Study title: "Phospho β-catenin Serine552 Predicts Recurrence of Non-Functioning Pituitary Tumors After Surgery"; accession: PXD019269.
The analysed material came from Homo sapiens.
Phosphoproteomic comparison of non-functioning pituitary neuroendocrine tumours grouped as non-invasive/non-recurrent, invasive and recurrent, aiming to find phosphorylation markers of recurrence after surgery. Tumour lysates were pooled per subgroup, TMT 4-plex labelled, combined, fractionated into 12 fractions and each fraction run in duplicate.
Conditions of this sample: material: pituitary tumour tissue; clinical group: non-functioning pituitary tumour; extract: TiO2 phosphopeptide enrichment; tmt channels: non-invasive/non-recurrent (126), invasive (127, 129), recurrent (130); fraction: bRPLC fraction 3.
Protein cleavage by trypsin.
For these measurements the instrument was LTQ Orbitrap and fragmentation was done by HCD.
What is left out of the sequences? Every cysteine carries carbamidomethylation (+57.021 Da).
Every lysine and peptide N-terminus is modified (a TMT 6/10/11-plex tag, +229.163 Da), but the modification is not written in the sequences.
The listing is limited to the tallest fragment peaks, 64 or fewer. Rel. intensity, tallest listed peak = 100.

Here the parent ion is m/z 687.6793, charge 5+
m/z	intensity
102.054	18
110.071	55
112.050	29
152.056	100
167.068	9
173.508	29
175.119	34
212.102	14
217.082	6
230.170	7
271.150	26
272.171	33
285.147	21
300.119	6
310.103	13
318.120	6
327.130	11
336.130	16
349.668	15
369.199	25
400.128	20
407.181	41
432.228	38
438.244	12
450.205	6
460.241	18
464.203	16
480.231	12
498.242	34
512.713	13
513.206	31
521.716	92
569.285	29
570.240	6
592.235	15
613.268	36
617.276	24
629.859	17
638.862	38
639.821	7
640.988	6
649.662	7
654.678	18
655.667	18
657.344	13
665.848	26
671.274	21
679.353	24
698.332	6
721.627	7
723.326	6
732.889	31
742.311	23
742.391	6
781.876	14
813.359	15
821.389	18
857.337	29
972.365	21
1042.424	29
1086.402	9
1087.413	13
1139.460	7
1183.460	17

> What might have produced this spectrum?
1) SDHEDNDPSDVDQHSGSEAPNDDEDEGHR (99%)

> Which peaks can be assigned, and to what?
102.054 -> imm E, 110.071 -> imm H, 175.119 -> y1, 212.102 -> internal-PN, 217.082 -> internal-SE, 230.170 -> intact tag, 285.147 -> b3^2, 300.119 -> internal-DPS, 327.130 -> internal-NDP, 349.668 -> b4^2, 369.199 -> y3, 407.181 -> b5^2, 432.228 -> b2, 464.203 -> b6^2, 480.231 -> y4-H2O, 498.242 -> y4, 512.713 -> b7-H2O^2, 513.206 -> b7-NH3^2, 521.716 -> b7^2, 569.285 -> b3, 570.240 -> b8^2, 592.235 -> y10^2, 613.268 -> y5, 671.274 -> b10^2, 698.332 -> b4, 742.311 -> y6, 813.359 -> b5, 857.337 -> y7, 972.365 -> y8, 1042.424 -> b7, 1086.402 -> y9, 1087.413 -> b28^3, 1183.460 -> y10

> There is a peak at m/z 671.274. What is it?
The signal at m/z 671.274 is annotated b10^2: the first 10 residues (SDHEDNDPSD), charge 2+.

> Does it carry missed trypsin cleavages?
There are none.

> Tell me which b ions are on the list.
b2, b3, b4, b5, b6, b7, b8, b10 and b28.